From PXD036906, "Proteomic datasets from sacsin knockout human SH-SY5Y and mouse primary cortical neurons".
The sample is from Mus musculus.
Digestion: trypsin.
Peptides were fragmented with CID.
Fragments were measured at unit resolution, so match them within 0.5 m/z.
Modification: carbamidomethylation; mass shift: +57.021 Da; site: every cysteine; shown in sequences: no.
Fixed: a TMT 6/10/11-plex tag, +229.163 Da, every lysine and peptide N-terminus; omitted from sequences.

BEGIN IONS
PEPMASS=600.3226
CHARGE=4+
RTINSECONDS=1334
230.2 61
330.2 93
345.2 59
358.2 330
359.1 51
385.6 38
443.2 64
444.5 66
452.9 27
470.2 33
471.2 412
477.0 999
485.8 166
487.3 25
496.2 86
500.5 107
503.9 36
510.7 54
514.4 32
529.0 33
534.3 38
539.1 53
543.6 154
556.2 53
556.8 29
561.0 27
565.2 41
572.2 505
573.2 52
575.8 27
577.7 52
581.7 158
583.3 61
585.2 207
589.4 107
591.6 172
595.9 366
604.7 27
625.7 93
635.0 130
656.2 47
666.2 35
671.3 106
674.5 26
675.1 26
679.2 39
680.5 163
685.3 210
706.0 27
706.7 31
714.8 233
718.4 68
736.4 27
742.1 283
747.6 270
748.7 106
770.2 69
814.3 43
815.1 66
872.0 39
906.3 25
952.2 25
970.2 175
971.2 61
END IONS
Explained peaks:
| m/z | ion |
|---|---|
| 330.2 | b4^2+ |
| 345.2 | b1 |
| 477.0 | b9^3+ |
| 485.8 | y8^2+ |
| 496.2 | y4 |
| 500.5 | b10^3+ |
| 543.6 | y9^2+ or b11^3+ |
| 581.7 | b12^3+ |
| 595.9 | precursor-H2O^4+ |
| 656.2 | y5 |
| 685.3 | y16^3+ |
| 714.8 | b9^2+ |
| 742.1 | b16^3+ or b10-NH3^2+ |
| 770.2 | y6 |
| 872.0 | b12^2+ |
| 970.2 | y8 |
| 971.2 | y8 M+1 |
Candidate: DGTRKPVTDAENCHLAR (confidence 99%)
Elemental formula: C94[13C]8H170N30[15N]2O32S
Precursor mass error: +1.0 ppm
Explained intensity: 45%
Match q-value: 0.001
Protein match: Serotransferrin (TF, Q29443)
Residues: 591-607
Species: Bos taurus
Stretches of unproven order: G2-R4, K5-D9, H14-R17